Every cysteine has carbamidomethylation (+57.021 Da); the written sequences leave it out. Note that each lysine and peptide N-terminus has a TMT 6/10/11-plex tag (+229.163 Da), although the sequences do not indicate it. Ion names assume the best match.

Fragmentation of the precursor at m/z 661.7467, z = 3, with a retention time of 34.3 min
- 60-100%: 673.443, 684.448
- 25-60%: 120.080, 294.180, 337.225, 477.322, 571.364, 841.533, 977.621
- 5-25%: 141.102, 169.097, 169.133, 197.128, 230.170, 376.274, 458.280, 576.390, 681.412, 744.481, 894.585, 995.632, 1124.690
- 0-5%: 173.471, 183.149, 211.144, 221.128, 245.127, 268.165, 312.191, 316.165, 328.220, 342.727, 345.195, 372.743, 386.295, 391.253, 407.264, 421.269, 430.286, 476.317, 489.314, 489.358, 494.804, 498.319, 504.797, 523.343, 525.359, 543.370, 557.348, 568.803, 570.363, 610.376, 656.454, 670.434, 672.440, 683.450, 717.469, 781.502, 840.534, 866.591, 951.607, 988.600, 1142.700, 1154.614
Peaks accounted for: 120.08 is immonium F, 141.10 is int PA-CO, 169.10 is int PA, 169.13 is int PV-CO, 183.15 is int LP-CO, 197.13 is int PV, 211.14 is int LP, 230.17 is whole tag, 245.13 is int FP, 268.17 is int APV, 294.18 is int PLT-H2O, 312.19 is int PLT, 316.17 is int FPA, 328.22 is y(4)-H2O++, 337.23 is y(4)++, 345.20 is b(1), 372.74 is y(5)++, 376.27 is y(1), 421.27 is y(6)++, 430.29 is a(2), 458.28 is b(2), 477.32 is y(2), 494.80 is y(7)++, 543.37 is a(3), 571.36 is b(3), 576.39 is y(3), 656.45 is a(4), 673.44 is y(4), 684.45 is b(4), 744.48 is y(5), 781.50 is b(5), 841.53 is y(6), 866.59 is a(6), 894.59 is b(6), 977.62 is b(7)-H2O, 988.60 is y(7), 995.63 is b(7), 1124.69 is b(8)-H2O, 1142.70 is b(8)
Suggested sequence: DLILPLTFPAPVTK (prob. 0.99)
Mods: only the fixed ones
Protein: MYND-type domain-containing protein (CTHT_0018760, G0S2W8)
Residues: 855-868
Organism: Chaetomium thermophilum
Observed mass: 1982.218 Da
Residues whose order the peaks leave open: none

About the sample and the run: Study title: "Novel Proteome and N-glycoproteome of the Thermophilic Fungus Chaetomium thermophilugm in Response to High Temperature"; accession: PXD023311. The analysed material came from Thermochaetoides thermophila. Sample conditions: strain: CGMCC 3.17990; material: mycelium; medium: CCM medium; time: 3 days growth; temperature: 30, 50 and 55 °C mixed in one TMT set; fraction: 7. Digested with trypsin. Peptides were fragmented with HCD and the spectra were recorded on Q Exactive Plus.